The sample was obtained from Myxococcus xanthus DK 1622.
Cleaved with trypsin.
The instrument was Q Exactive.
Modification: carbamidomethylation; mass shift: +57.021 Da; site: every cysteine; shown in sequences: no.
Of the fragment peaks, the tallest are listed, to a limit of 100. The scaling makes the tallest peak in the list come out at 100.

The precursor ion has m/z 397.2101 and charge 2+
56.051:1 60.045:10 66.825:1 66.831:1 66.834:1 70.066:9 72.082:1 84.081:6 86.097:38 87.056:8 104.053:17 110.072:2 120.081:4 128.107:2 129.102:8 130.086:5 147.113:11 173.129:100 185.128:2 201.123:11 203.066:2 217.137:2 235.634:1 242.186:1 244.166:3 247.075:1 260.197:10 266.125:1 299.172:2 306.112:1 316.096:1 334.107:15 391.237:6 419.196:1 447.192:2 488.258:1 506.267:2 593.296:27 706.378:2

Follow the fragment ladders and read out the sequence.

The uncharged mass of the precursor at m/z 397.2101 (2+) is 792.406 Da.

y ladder, read from the C-terminal end, beginning with water plus a proton (19.018):
y1 147.113: +128.095 = K
y2 260.197: +113.084 = L/I
y3 391.237: +131.040 = M
y4 506.267: +115.030 = D
y5 593.296: +87.029 = S
y6 706.378: +113.082 = L/I
Last y ion to whole peptide (MH+): 87.03 = S

The match is SLSDMLK (calculated mass 792.405 Da). Telling L from I takes more than these masses.

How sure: 99%
Fragment matches: a1 at 60.045 | Imm-K-NH3 at 84.081 | Imm-L/I at 86.097 | Imm-M at 104.053 | y1-H2O at 129.102 | y1-NH3 at 130.086 | y1 at 147.113 | a2 at 173.129 | b2 at 201.123 | int SD at 203.066 | y2-H2O at 242.186 | int DM at 247.075 | y2 at 260.197 | int SDM-H2O at 316.096 | int SDM at 334.107 | y3 at 391.237 | int LSDM at 447.192 | y4-H2O at 488.258 | y4 at 506.267 | y5 at 593.296 | y6 at 706.378